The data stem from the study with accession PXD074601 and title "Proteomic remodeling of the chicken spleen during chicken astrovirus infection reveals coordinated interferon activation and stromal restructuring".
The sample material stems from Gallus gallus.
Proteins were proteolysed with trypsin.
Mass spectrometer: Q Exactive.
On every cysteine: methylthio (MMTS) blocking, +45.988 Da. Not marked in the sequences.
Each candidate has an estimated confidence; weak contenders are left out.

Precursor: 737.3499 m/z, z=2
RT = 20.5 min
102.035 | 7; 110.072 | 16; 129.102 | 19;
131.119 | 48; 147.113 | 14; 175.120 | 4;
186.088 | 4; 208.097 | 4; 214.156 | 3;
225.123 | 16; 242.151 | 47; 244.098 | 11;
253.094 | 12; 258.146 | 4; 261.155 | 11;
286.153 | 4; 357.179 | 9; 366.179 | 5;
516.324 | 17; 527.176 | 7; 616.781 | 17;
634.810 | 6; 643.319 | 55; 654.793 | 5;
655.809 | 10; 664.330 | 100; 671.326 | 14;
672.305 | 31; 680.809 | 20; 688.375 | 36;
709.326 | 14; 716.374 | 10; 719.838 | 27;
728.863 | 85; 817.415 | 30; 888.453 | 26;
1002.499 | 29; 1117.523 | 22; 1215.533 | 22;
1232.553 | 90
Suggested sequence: LQDDNAEGDRVNK
Posterior probability: 0.99
Alternative assignments: none found
Mass error: -0.2 ppm | Explained intensity: 51% | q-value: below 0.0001 | Protein: Nucleoporin 205 (NUP205, E1BV83) | Location: 1735-1747 | Neutral mass: 1472.685 Da | Residues the ladder does not order: G8-D9, R10-V11
What each peak is: y_1-H2O at 129.102, y_1 at 147.113, internal NA at 186.088, a_2 at 214.156, b_2-NH3 at 225.123, b_2 at 242.151, y_2 at 261.155, b_3 at 357.179, y_4 at 516.324, y_11++ at 616.781, y_12-NH3++ at 672.305, y_12++ at 680.809, y_6 at 688.375, y_7 at 817.415, y_8 at 888.453, y_9 at 1002.499, y_10 at 1117.523, y_11-NH3 at 1215.533, y_11 at 1232.553